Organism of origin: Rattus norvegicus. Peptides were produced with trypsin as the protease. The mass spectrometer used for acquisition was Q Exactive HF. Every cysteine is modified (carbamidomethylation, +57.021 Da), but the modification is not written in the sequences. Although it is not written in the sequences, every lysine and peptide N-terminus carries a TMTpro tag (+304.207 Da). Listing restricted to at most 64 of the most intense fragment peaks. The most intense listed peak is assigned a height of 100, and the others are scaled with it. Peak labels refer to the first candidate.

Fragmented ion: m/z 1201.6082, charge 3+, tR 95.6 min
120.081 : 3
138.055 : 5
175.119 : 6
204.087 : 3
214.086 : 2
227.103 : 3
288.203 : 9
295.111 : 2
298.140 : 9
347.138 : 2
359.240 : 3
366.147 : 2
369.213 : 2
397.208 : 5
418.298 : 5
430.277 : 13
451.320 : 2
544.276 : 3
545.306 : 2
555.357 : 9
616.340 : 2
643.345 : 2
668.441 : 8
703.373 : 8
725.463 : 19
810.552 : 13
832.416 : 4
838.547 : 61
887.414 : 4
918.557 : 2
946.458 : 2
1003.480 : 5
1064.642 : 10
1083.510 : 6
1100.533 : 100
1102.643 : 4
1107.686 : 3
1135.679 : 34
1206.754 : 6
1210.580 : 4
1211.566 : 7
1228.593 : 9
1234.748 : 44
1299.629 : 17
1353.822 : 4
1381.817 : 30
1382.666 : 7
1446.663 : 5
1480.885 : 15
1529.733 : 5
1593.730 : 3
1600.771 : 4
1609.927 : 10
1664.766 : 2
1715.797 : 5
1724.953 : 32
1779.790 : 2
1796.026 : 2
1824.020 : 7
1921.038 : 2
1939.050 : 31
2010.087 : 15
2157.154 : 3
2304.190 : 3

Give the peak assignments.
y(11)	1100.53
b(5)	838.55
b(9)	1234.75
b(8)	1135.68
b(13)	1724.95
b(15)	1939.05
b(10)	1381.82
b(4)	725.46
y(13)	1299.63
b(16)	2010.09
b(11)	1480.89
y(4)	430.28
a(5)	810.55
b(12)	1609.93
b(7)	1064.64
y(2)	288.20
b(2)	555.36
y(12)	1228.59
int PEA	298.14
b(3)	668.44
y(7)	703.37
y(12)-17	1211.57
b(14)	1824.02
y(14)-64	1382.67
y(1)	175.12
y(11)-17	1083.51
a(9)	1206.75
y(10)	1003.48
y(15)-64	1529.73
y(14)	1446.66
b(1)	418.30
y(17)-64	1715.80
int GIPE	397.21
a(10)	1353.82
y(8)	832.42
y(16)-64	1600.77
y(12)-18	1210.58
y(15)	1593.73
b(18)	2304.19
b(17)	2157.15
imm F	120.08
y(3)	359.24
int PEAVF	544.28
a(8)	1107.69
int PE	227.10
int FM[Oxidation]	295.11
y(17)	1779.79
y(9)	946.46
int PEAVFV	643.35
y(5)	545.31
int AFM[Oxidation]	366.15
int M[Oxidation]AQ	347.14
y(16)	1664.77
b(15)-18	1921.04
y(6)	616.34
a(14)	1796.03

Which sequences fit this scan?
1) LHLGIPEAVFVEDVDAFM[Oxidation]AQPGNESADAALR	very strong, 99%